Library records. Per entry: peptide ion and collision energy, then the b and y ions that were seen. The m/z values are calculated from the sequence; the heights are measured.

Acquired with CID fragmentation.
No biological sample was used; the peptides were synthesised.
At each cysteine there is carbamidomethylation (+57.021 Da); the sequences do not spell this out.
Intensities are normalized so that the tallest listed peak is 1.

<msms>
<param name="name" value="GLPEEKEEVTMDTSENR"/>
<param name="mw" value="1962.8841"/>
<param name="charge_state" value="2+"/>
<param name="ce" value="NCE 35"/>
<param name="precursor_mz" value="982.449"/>
<peak_list>
<peak Mz="289.162" abundance="0.01" annotation="y2"/>
<peak Mz="397.208" abundance="0.01" annotation="b4"/>
<peak Mz="418.204" abundance="0.03" annotation="y3"/>
<peak Mz="477.203" abundance="0.01" annotation="y8++"/>
<peak Mz="505.237" abundance="0.05" annotation="y4"/>
<peak Mz="506.253" abundance="0.01" annotation="b9++"/>
<peak Mz="526.251" abundance="0.03" annotation="b5"/>
<peak Mz="591.259" abundance="0.01" annotation="y10++"/>
<peak Mz="606.284" abundance="0.23" annotation="y5"/>
<peak Mz="622.297" abundance="0.02" annotation="b11++"/>
<peak Mz="654.346" abundance="0.01" annotation="b6"/>
<peak Mz="655.780" abundance="0.01" annotation="y11++"/>
<peak Mz="719.828" abundance="0.04" annotation="y12++"/>
<peak Mz="721.311" abundance="0.14" annotation="y6"/>
<peak Mz="730.335" abundance="0.01" annotation="b13++"/>
<peak Mz="773.851" abundance="0.01" annotation="b14++"/>
<peak Mz="783.388" abundance="0.07" annotation="b7"/>
<peak Mz="784.349" abundance="0.13" annotation="y13++"/>
<peak Mz="838.372" abundance="0.01" annotation="b15++"/>
<peak Mz="848.870" abundance="0.01" annotation="y14++"/>
<peak Mz="852.352" abundance="0.11" annotation="y7"/>
<peak Mz="895.393" abundance="0.02" annotation="b16++"/>
<peak Mz="897.397" abundance="1.00" annotation="y15++"/>
<peak Mz="912.431" abundance="0.07" annotation="b8"/>
<peak Mz="953.399" abundance="0.36" annotation="y8"/>
<peak Mz="1011.499" abundance="0.14" annotation="b9"/>
<peak Mz="1052.468" abundance="0.17" annotation="y9"/>
<peak Mz="1112.547" abundance="0.04" annotation="b10"/>
<peak Mz="1181.510" abundance="0.21" annotation="y10"/>
<peak Mz="1243.588" abundance="0.06" annotation="b11"/>
<peak Mz="1310.553" abundance="0.25" annotation="y11"/>
<peak Mz="1358.614" abundance="0.13" annotation="b12"/>
<peak Mz="1438.648" abundance="0.09" annotation="y12"/>
<peak Mz="1459.662" abundance="0.02" annotation="b13"/>
<peak Mz="1546.694" abundance="0.01" annotation="b14"/>
<peak Mz="1567.690" abundance="0.03" annotation="y13"/>
<peak Mz="1675.737" abundance="0.03" annotation="b15"/>
<peak Mz="1789.780" abundance="0.01" annotation="b16"/>
<peak Mz="1793.786" abundance="0.01" annotation="y15"/>
</peak_list>
</msms>

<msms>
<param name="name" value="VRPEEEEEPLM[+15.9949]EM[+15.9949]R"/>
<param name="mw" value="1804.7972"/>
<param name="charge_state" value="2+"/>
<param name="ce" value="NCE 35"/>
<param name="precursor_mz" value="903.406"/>
<peak_list>
<peak Mz="256.177" abundance="0.03" annotation="b2"/>
<peak Mz="322.154" abundance="0.10" annotation="y2"/>
<peak Mz="353.230" abundance="0.01" annotation="b3"/>
<peak Mz="435.204" abundance="0.01" annotation="b7++"/>
<peak Mz="451.197" abundance="0.02" annotation="y3"/>
<peak Mz="469.210" abundance="0.01" annotation="y7++"/>
<peak Mz="482.272" abundance="0.20" annotation="b4"/>
<peak Mz="548.251" abundance="0.01" annotation="b9++"/>
<peak Mz="598.232" abundance="0.02" annotation="y4"/>
<peak Mz="598.252" abundance="0.02" annotation="y9++"/>
<peak Mz="611.315" abundance="0.25" annotation="b5"/>
<peak Mz="678.311" abundance="0.01" annotation="b11++"/>
<peak Mz="711.316" abundance="0.03" annotation="y5"/>
<peak Mz="727.295" abundance="0.05" annotation="y11++"/>
<peak Mz="740.357" abundance="0.31" annotation="b6"/>
<peak Mz="775.821" abundance="0.14" annotation="y12++"/>
<peak Mz="808.369" abundance="0.41" annotation="y6"/>
<peak Mz="816.350" abundance="0.02" annotation="b13++"/>
<peak Mz="853.872" abundance="0.04" annotation="y13++"/>
<peak Mz="869.400" abundance="0.42" annotation="b7"/>
<peak Mz="937.412" abundance="0.15" annotation="y7"/>
<peak Mz="998.443" abundance="1.00" annotation="b8"/>
<peak Mz="1066.454" abundance="0.13" annotation="y8"/>
<peak Mz="1095.495" abundance="0.01" annotation="b9"/>
<peak Mz="1195.497" abundance="0.12" annotation="y9"/>
<peak Mz="1208.579" abundance="0.14" annotation="b10"/>
<peak Mz="1324.540" abundance="0.12" annotation="y10"/>
<peak Mz="1355.615" abundance="0.06" annotation="b11"/>
<peak Mz="1453.582" abundance="0.01" annotation="y11"/>
<peak Mz="1484.657" abundance="0.34" annotation="b12"/>
<peak Mz="1550.635" abundance="0.23" annotation="y12"/>
<peak Mz="1631.693" abundance="0.04" annotation="b13"/>
</peak_list>
</msms>

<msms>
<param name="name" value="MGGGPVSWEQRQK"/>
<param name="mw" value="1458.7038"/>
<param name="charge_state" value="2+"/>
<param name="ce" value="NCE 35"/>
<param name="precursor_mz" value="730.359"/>
<peak_list>
<peak Mz="246.091" abundance="0.01" annotation="b3"/>
<peak Mz="275.171" abundance="0.03" annotation="y2"/>
<peak Mz="303.112" abundance="0.07" annotation="b4"/>
<peak Mz="400.165" abundance="0.02" annotation="b5"/>
<peak Mz="431.272" abundance="0.19" annotation="y3"/>
<peak Mz="481.246" abundance="0.14" annotation="y7++"/>
<peak Mz="499.233" abundance="0.13" annotation="b6"/>
<peak Mz="530.780" abundance="0.01" annotation="y8++"/>
<peak Mz="559.331" abundance="0.47" annotation="y4"/>
<peak Mz="579.307" abundance="0.28" annotation="y9++"/>
<peak Mz="586.265" abundance="0.04" annotation="b7"/>
<peak Mz="593.277" abundance="0.02" annotation="b11++"/>
<peak Mz="607.817" abundance="0.27" annotation="y10++"/>
<peak Mz="636.328" abundance="0.53" annotation="y11++"/>
<peak Mz="657.306" abundance="0.09" annotation="b12++"/>
<peak Mz="664.839" abundance="0.47" annotation="y12++"/>
<peak Mz="688.374" abundance="0.40" annotation="y5"/>
<peak Mz="772.345" abundance="0.03" annotation="b8"/>
<peak Mz="874.453" abundance="0.51" annotation="y6"/>
<peak Mz="901.387" abundance="0.07" annotation="b9"/>
<peak Mz="961.485" abundance="1.00" annotation="y7"/>
<peak Mz="1029.446" abundance="0.05" annotation="b10"/>
<peak Mz="1060.553" abundance="0.06" annotation="y8"/>
<peak Mz="1157.606" abundance="0.11" annotation="y9"/>
<peak Mz="1185.547" abundance="0.13" annotation="b11"/>
<peak Mz="1214.628" abundance="0.02" annotation="y10"/>
<peak Mz="1271.649" abundance="0.01" annotation="y11"/>
<peak Mz="1313.606" abundance="0.08" annotation="b12"/>
<peak Mz="1328.671" abundance="0.02" annotation="y12"/>
</peak_list>
</msms>

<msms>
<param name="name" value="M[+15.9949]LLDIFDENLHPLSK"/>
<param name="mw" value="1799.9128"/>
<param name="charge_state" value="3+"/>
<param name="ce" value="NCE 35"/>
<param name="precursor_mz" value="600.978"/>
<peak_list>
<peak Mz="174.118" abundance="0.01" annotation="y3++"/>
<peak Mz="234.145" abundance="0.03" annotation="y2"/>
<peak Mz="261.127" abundance="0.12" annotation="b2"/>
<peak Mz="291.174" abundance="0.01" annotation="y5++"/>
<peak Mz="347.229" abundance="0.01" annotation="y3"/>
<peak Mz="347.716" abundance="0.01" annotation="y6++"/>
<peak Mz="374.211" abundance="0.11" annotation="b3"/>
<peak Mz="404.737" abundance="0.02" annotation="y7++"/>
<peak Mz="444.282" abundance="0.16" annotation="y4"/>
<peak Mz="469.259" abundance="0.04" annotation="y8++"/>
<peak Mz="489.238" abundance="0.05" annotation="b4"/>
<peak Mz="526.772" abundance="0.04" annotation="y9++"/>
<peak Mz="581.341" abundance="0.09" annotation="y5"/>
<peak Mz="602.322" abundance="0.01" annotation="b5"/>
<peak Mz="656.848" abundance="0.07" annotation="y11++"/>
<peak Mz="679.326" abundance="0.04" annotation="b11++"/>
<peak Mz="694.425" abundance="0.02" annotation="y6"/>
<peak Mz="714.362" abundance="0.61" annotation="y12++"/>
<peak Mz="727.853" abundance="0.01" annotation="b12++"/>
<peak Mz="749.390" abundance="0.01" annotation="b6"/>
<peak Mz="770.904" abundance="1.00" annotation="y13++"/>
<peak Mz="784.395" abundance="0.01" annotation="b13++"/>
<peak Mz="808.468" abundance="0.03" annotation="y7"/>
<peak Mz="827.446" abundance="0.11" annotation="y14++"/>
<peak Mz="827.911" abundance="0.11" annotation="b14++"/>
<peak Mz="864.417" abundance="0.02" annotation="b7"/>
<peak Mz="937.510" abundance="0.02" annotation="y8"/>
<peak Mz="993.460" abundance="0.01" annotation="b8"/>
<peak Mz="1052.537" abundance="0.01" annotation="y9"/>
<peak Mz="1107.503" abundance="0.01" annotation="b9"/>
<peak Mz="1199.605" abundance="0.01" annotation="y10"/>
<peak Mz="1220.587" abundance="0.01" annotation="b10"/>
<peak Mz="1357.646" abundance="0.01" annotation="b11"/>
<peak Mz="1427.717" abundance="0.01" annotation="y12"/>
</peak_list>
</msms>

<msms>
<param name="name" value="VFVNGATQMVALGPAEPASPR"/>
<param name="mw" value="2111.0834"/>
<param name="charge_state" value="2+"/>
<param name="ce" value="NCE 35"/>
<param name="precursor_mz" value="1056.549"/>
<peak_list>
<peak Mz="359.204" abundance="0.03" annotation="y3"/>
<peak Mz="430.241" abundance="0.01" annotation="y4"/>
<peak Mz="460.255" abundance="0.01" annotation="b4"/>
<peak Mz="517.277" abundance="0.01" annotation="b5"/>
<peak Mz="527.294" abundance="0.43" annotation="y5"/>
<peak Mz="533.288" abundance="0.01" annotation="y11++"/>
<peak Mz="588.314" abundance="0.01" annotation="b6"/>
<peak Mz="648.342" abundance="0.01" annotation="y13++"/>
<peak Mz="656.336" abundance="0.06" annotation="y6"/>
<peak Mz="689.362" abundance="0.01" annotation="b7"/>
<peak Mz="712.372" abundance="0.01" annotation="y14++"/>
<peak Mz="727.373" abundance="0.01" annotation="y7"/>
<peak Mz="817.420" abundance="0.02" annotation="b8"/>
<peak Mz="824.426" abundance="0.46" annotation="y8"/>
<peak Mz="826.925" abundance="0.01" annotation="y17++"/>
<peak Mz="881.448" abundance="1.00" annotation="y9"/>
<peak Mz="883.946" abundance="0.03" annotation="y18++"/>
<peak Mz="933.481" abundance="0.02" annotation="y19++"/>
<peak Mz="948.461" abundance="0.06" annotation="b9"/>
<peak Mz="994.532" abundance="0.21" annotation="y10"/>
<peak Mz="1007.015" abundance="0.01" annotation="y20++"/>
<peak Mz="1047.529" abundance="0.06" annotation="b10"/>
<peak Mz="1065.569" abundance="0.30" annotation="y11"/>
<peak Mz="1118.566" abundance="0.12" annotation="b11"/>
<peak Mz="1164.637" abundance="0.10" annotation="y12"/>
<peak Mz="1231.650" abundance="0.46" annotation="b12"/>
<peak Mz="1288.672" abundance="0.23" annotation="b13"/>
<peak Mz="1295.678" abundance="0.07" annotation="y13"/>
<peak Mz="1385.725" abundance="0.01" annotation="b14"/>
<peak Mz="1423.736" abundance="0.03" annotation="y14"/>
<peak Mz="1456.762" abundance="0.03" annotation="b15"/>
<peak Mz="1524.784" abundance="0.05" annotation="y15"/>
<peak Mz="1585.804" abundance="0.26" annotation="b16"/>
<peak Mz="1595.821" abundance="0.01" annotation="y16"/>
<peak Mz="1652.842" abundance="0.01" annotation="y17"/>
<peak Mz="1682.857" abundance="0.01" annotation="b17"/>
<peak Mz="1753.894" abundance="0.04" annotation="b18"/>
<peak Mz="1766.885" abundance="0.01" annotation="y18"/>
<peak Mz="1840.926" abundance="0.03" annotation="b19"/>
<peak Mz="1865.954" abundance="0.01" annotation="y19"/>
<peak Mz="1937.979" abundance="0.01" annotation="b20"/>
</peak_list>
</msms>

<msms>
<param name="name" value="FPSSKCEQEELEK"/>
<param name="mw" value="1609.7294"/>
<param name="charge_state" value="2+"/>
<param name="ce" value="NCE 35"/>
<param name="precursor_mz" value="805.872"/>
<peak_list>
<peak Mz="245.128" abundance="0.04" annotation="b2"/>
<peak Mz="276.155" abundance="0.07" annotation="y2"/>
<peak Mz="332.160" abundance="0.06" annotation="b3"/>
<peak Mz="354.163" abundance="0.03" annotation="b6++"/>
<peak Mz="388.195" abundance="0.01" annotation="y6++"/>
<peak Mz="389.239" abundance="0.19" annotation="y3"/>
<peak Mz="419.193" abundance="0.06" annotation="b4"/>
<peak Mz="518.282" abundance="0.21" annotation="y4"/>
<peak Mz="547.235" abundance="0.23" annotation="b9++"/>
<peak Mz="547.287" abundance="0.23" annotation="b5"/>
<peak Mz="596.779" abundance="0.11" annotation="y9++"/>
<peak Mz="640.295" abundance="0.30" annotation="y10++"/>
<peak Mz="647.325" abundance="0.11" annotation="y5"/>
<peak Mz="668.298" abundance="0.07" annotation="b11++"/>
<peak Mz="683.811" abundance="0.60" annotation="y11++"/>
<peak Mz="707.318" abundance="0.06" annotation="b6"/>
<peak Mz="732.338" abundance="1.00" annotation="y12++"/>
<peak Mz="732.819" abundance="1.00" annotation="b12++"/>
<peak Mz="775.383" abundance="0.21" annotation="y6"/>
<peak Mz="836.361" abundance="0.11" annotation="b7"/>
<peak Mz="904.426" abundance="0.16" annotation="y7"/>
<peak Mz="964.419" abundance="0.11" annotation="b8"/>
<peak Mz="1064.456" abundance="0.76" annotation="y8"/>
<peak Mz="1093.462" abundance="0.22" annotation="b9"/>
<peak Mz="1192.551" abundance="0.15" annotation="y9"/>
<peak Mz="1222.505" abundance="0.23" annotation="b10"/>
<peak Mz="1279.583" abundance="0.26" annotation="y10"/>
<peak Mz="1335.589" abundance="0.21" annotation="b11"/>
<peak Mz="1366.615" abundance="0.27" annotation="y11"/>
<peak Mz="1463.668" abundance="0.02" annotation="y12"/>
<peak Mz="1464.631" abundance="0.20" annotation="b12"/>
</peak_list>
</msms>

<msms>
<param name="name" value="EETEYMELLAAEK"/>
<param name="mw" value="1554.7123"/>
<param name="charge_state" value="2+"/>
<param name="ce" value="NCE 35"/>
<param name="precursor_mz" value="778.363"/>
<peak_list>
<peak Mz="259.092" abundance="0.06" annotation="b2"/>
<peak Mz="276.155" abundance="0.12" annotation="y2"/>
<peak Mz="347.193" abundance="0.34" annotation="y3"/>
<peak Mz="360.140" abundance="0.02" annotation="b3"/>
<peak Mz="387.224" abundance="0.01" annotation="y7++"/>
<peak Mz="418.230" abundance="0.88" annotation="y4"/>
<peak Mz="489.183" abundance="0.07" annotation="b4"/>
<peak Mz="531.314" abundance="0.57" annotation="y5"/>
<peak Mz="534.276" abundance="0.01" annotation="y9++"/>
<peak Mz="598.797" abundance="0.02" annotation="y10++"/>
<peak Mz="644.398" abundance="0.48" annotation="y6"/>
<peak Mz="649.321" abundance="0.15" annotation="y11++"/>
<peak Mz="652.246" abundance="0.12" annotation="b5"/>
<peak Mz="713.842" abundance="0.03" annotation="y12++"/>
<peak Mz="773.440" abundance="0.03" annotation="y7"/>
<peak Mz="783.287" abundance="0.01" annotation="b6"/>
<peak Mz="904.481" abundance="1.00" annotation="y8"/>
<peak Mz="912.329" abundance="0.09" annotation="b7"/>
<peak Mz="1025.413" abundance="0.14" annotation="b8"/>
<peak Mz="1067.544" abundance="0.80" annotation="y9"/>
<peak Mz="1138.497" abundance="0.31" annotation="b9"/>
<peak Mz="1196.587" abundance="0.17" annotation="y10"/>
<peak Mz="1209.534" abundance="0.22" annotation="b10"/>
<peak Mz="1280.572" abundance="0.13" annotation="b11"/>
<peak Mz="1297.634" abundance="0.29" annotation="y11"/>
<peak Mz="1409.614" abundance="0.09" annotation="b12"/>
<peak Mz="1426.677" abundance="0.01" annotation="y12"/>
</peak_list>
</msms>

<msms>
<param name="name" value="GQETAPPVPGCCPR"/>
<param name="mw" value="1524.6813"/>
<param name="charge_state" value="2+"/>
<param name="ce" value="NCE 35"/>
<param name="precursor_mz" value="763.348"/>
<peak_list>
<peak Mz="272.172" abundance="0.02" annotation="y2"/>
<peak Mz="315.130" abundance="0.02" annotation="b3"/>
<peak Mz="416.178" abundance="0.01" annotation="b4"/>
<peak Mz="423.191" abundance="0.02" annotation="y7++"/>
<peak Mz="432.202" abundance="0.03" annotation="y3"/>
<peak Mz="487.215" abundance="0.18" annotation="b5"/>
<peak Mz="520.244" abundance="0.57" annotation="y9++"/>
<peak Mz="584.267" abundance="0.03" annotation="b6"/>
<peak Mz="592.233" abundance="0.03" annotation="y4"/>
<peak Mz="606.287" abundance="0.03" annotation="y11++"/>
<peak Mz="649.254" abundance="0.07" annotation="y5"/>
<peak Mz="670.808" abundance="0.07" annotation="y12++"/>
<peak Mz="681.320" abundance="0.02" annotation="b7"/>
<peak Mz="734.837" abundance="0.10" annotation="y13++"/>
<peak Mz="746.307" abundance="0.81" annotation="y6"/>
<peak Mz="780.389" abundance="0.32" annotation="b8"/>
<peak Mz="845.376" abundance="0.01" annotation="y7"/>
<peak Mz="877.441" abundance="0.02" annotation="b9"/>
<peak Mz="934.463" abundance="0.02" annotation="b10"/>
<peak Mz="942.428" abundance="0.07" annotation="y8"/>
<peak Mz="1039.481" abundance="1.00" annotation="y9"/>
<peak Mz="1094.494" abundance="0.02" annotation="b11"/>
<peak Mz="1110.518" abundance="0.06" annotation="y10"/>
<peak Mz="1211.566" abundance="0.03" annotation="y11"/>
<peak Mz="1254.524" abundance="0.01" annotation="b12"/>
<peak Mz="1340.609" abundance="0.01" annotation="y12"/>
<peak Mz="1351.577" abundance="0.01" annotation="b13"/>
</peak_list>
</msms>

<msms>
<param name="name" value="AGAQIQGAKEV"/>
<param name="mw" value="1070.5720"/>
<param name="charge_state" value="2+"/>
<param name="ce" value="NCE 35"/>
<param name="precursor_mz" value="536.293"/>
<peak_list>
<peak Mz="200.103" abundance="0.10" annotation="b3"/>
<peak Mz="247.129" abundance="0.09" annotation="y2"/>
<peak Mz="252.145" abundance="0.01" annotation="y5++"/>
<peak Mz="316.174" abundance="0.01" annotation="y6++"/>
<peak Mz="328.162" abundance="0.13" annotation="b4"/>
<peak Mz="372.716" abundance="0.01" annotation="y7++"/>
<peak Mz="375.224" abundance="0.38" annotation="y3"/>
<peak Mz="413.233" abundance="0.17" annotation="b9++"/>
<peak Mz="436.745" abundance="0.05" annotation="y8++"/>
<peak Mz="441.246" abundance="0.28" annotation="b5"/>
<peak Mz="446.261" abundance="0.07" annotation="y4"/>
<peak Mz="472.264" abundance="0.12" annotation="y9++"/>
<peak Mz="477.754" abundance="1.00" annotation="b10++"/>
<peak Mz="500.775" abundance="0.02" annotation="y10++"/>
<peak Mz="503.282" abundance="0.45" annotation="y5"/>
<peak Mz="569.304" abundance="0.26" annotation="b6"/>
<peak Mz="626.326" abundance="0.05" annotation="b7"/>
<peak Mz="631.341" abundance="0.28" annotation="y6"/>
<peak Mz="697.363" abundance="0.36" annotation="b8"/>
<peak Mz="744.425" abundance="0.22" annotation="y7"/>
<peak Mz="825.458" abundance="0.42" annotation="b9"/>
<peak Mz="872.484" abundance="0.06" annotation="y8"/>
<peak Mz="943.521" abundance="0.02" annotation="y9"/>
<peak Mz="954.500" abundance="0.14" annotation="b10"/>
<peak Mz="1000.542" abundance="0.01" annotation="y10"/>
</peak_list>
</msms>

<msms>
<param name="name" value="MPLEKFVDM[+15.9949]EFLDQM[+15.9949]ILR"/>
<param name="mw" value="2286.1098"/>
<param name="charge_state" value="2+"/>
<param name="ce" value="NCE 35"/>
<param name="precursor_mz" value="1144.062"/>
<peak_list>
<peak Mz="342.185" abundance="0.01" annotation="b3"/>
<peak Mz="401.287" abundance="0.01" annotation="y3"/>
<peak Mz="471.227" abundance="0.08" annotation="b4"/>
<peak Mz="548.323" abundance="0.03" annotation="y4"/>
<peak Mz="554.264" abundance="0.01" annotation="b9++"/>
<peak Mz="599.322" abundance="0.08" annotation="b5"/>
<peak Mz="664.323" abundance="0.01" annotation="y10++"/>
<peak Mz="676.381" abundance="0.38" annotation="y5"/>
<peak Mz="692.320" abundance="0.01" annotation="b11++"/>
<peak Mz="746.391" abundance="0.11" annotation="b6"/>
<peak Mz="771.371" abundance="0.02" annotation="y12++"/>
<peak Mz="791.408" abundance="0.16" annotation="y6"/>
<peak Mz="806.375" abundance="0.01" annotation="b13++"/>
<peak Mz="845.459" abundance="0.13" annotation="b7"/>
<peak Mz="904.492" abundance="0.12" annotation="y7"/>
<peak Mz="908.952" abundance="0.08" annotation="y14++"/>
<peak Mz="960.486" abundance="1.00" annotation="b8"/>
<peak Mz="973.474" abundance="0.11" annotation="y15++"/>
<peak Mz="1030.016" abundance="0.09" annotation="y16++"/>
<peak Mz="1051.560" abundance="0.21" annotation="y8"/>
<peak Mz="1057.006" abundance="0.01" annotation="b17++"/>
<peak Mz="1078.542" abundance="0.07" annotation="y17++"/>
<peak Mz="1107.521" abundance="0.14" annotation="b9"/>
<peak Mz="1180.603" abundance="0.13" annotation="y9"/>
<peak Mz="1236.564" abundance="0.12" annotation="b10"/>
<peak Mz="1327.638" abundance="0.86" annotation="y10"/>
<peak Mz="1383.632" abundance="0.08" annotation="b11"/>
<peak Mz="1442.665" abundance="0.23" annotation="y11"/>
<peak Mz="1496.716" abundance="0.18" annotation="b12"/>
<peak Mz="1541.734" abundance="0.15" annotation="y12"/>
<peak Mz="1611.743" abundance="0.48" annotation="b13"/>
<peak Mz="1688.802" abundance="0.19" annotation="y13"/>
<peak Mz="1739.802" abundance="0.04" annotation="b14"/>
<peak Mz="1816.897" abundance="0.04" annotation="y14"/>
<peak Mz="1886.837" abundance="0.02" annotation="b15"/>
<peak Mz="1945.940" abundance="0.03" annotation="y15"/>
</peak_list>
</msms>

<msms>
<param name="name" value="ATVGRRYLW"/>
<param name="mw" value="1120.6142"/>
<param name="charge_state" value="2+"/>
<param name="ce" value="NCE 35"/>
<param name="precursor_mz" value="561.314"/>
<peak_list>
<peak Mz="173.092" abundance="0.08" annotation="b2"/>
<peak Mz="205.097" abundance="0.36" annotation="y1"/>
<peak Mz="243.145" abundance="0.03" annotation="b5++"/>
<peak Mz="272.160" abundance="0.03" annotation="b3"/>
<peak Mz="318.181" abundance="0.16" annotation="y2"/>
<peak Mz="319.176" abundance="0.02" annotation="y4++"/>
<peak Mz="321.196" abundance="0.39" annotation="b6++"/>
<peak Mz="329.182" abundance="0.06" annotation="b4"/>
<peak Mz="397.227" abundance="0.08" annotation="y5++"/>
<peak Mz="402.727" abundance="0.43" annotation="b7++"/>
<peak Mz="425.738" abundance="0.13" annotation="y6++"/>
<peak Mz="459.269" abundance="1.00" annotation="b8++"/>
<peak Mz="475.272" abundance="0.20" annotation="y7++"/>
<peak Mz="481.245" abundance="0.05" annotation="y3"/>
<peak Mz="485.283" abundance="0.09" annotation="b5"/>
<peak Mz="525.796" abundance="0.19" annotation="y8++"/>
<peak Mz="637.346" abundance="0.16" annotation="y4"/>
<peak Mz="641.384" abundance="0.10" annotation="b6"/>
<peak Mz="793.447" abundance="0.03" annotation="y5"/>
<peak Mz="804.448" abundance="0.02" annotation="b7"/>
<peak Mz="850.468" abundance="0.09" annotation="y6"/>
<peak Mz="917.532" abundance="0.15" annotation="b8"/>
<peak Mz="949.537" abundance="0.02" annotation="y7"/>
</peak_list>
</msms>